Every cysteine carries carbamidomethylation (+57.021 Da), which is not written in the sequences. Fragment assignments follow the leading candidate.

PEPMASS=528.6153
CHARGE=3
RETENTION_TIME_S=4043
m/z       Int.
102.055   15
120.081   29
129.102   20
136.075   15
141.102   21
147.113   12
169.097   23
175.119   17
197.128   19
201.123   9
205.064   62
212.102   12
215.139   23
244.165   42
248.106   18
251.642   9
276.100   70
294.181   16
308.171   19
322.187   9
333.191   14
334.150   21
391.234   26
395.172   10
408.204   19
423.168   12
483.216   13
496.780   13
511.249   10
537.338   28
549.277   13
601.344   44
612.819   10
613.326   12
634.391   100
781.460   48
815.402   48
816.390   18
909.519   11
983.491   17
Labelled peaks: {"147.113": "y1 +K", "333.191": "y2 +W", "815.402": "y7", "408.204": "y7++", "983.491": "y9 +PA", "308.171": "b3 +VHA", "251.642": "b5++ +PP", "601.344": "b6 +V", "129.102": "y1-H2O"}
Proposed peptide: VHAPPVPAPAQADWK
Confidence in the match: 0.90
Chemical formula: C74H110N20O19
Theoretical neutral mass: 1582.8256 Da
Mass error: -1.0 ppm
Intensity explained: 21%
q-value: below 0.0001
Neutral mass: 1582.824 Da
Order taken from the database: V1-A3, P7-A8, P9-D13

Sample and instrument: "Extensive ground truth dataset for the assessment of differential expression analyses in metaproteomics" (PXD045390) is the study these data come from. Digested with trypsin. How were the spectra acquired? On Orbitrap Exploris 480, using HCD.